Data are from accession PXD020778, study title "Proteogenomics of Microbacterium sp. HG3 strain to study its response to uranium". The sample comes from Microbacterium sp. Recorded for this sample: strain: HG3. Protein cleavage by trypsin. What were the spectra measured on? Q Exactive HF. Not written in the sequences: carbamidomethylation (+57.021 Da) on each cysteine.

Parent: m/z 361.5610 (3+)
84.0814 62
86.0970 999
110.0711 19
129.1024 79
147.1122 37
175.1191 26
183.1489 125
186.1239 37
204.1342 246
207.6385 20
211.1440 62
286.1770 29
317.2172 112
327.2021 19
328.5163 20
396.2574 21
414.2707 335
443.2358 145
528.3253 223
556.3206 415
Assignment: SRAAGLIPLGK, near certain, 99%
Mods: none
Elemental formula: C48H87N15O13
Calculated monoisotopic mass: 1081.6608 Da
Intensity explained: 96%
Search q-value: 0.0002
Source protein: Glutamyl-tRNA(Gln) amidotransferase subunit A (gatA, A0A2T7WQ65)
Location: 111-121
Fragment matches: 147.1122 (y1), 204.1342 (y2), 317.2172 (y3), 414.2707 (y4), 207.6385 (y4++), 443.2358 (b5), 556.3206 (b6), 129.1024 (y1-H2O), 186.1239 (y2-H2O), 396.2574 (y4-H2O), 528.3253 (a6), 183.1489 (int IP-CO), 211.1440 (int IP), 84.0814 (imm. K-NH3), 86.0970 (imm. L/I)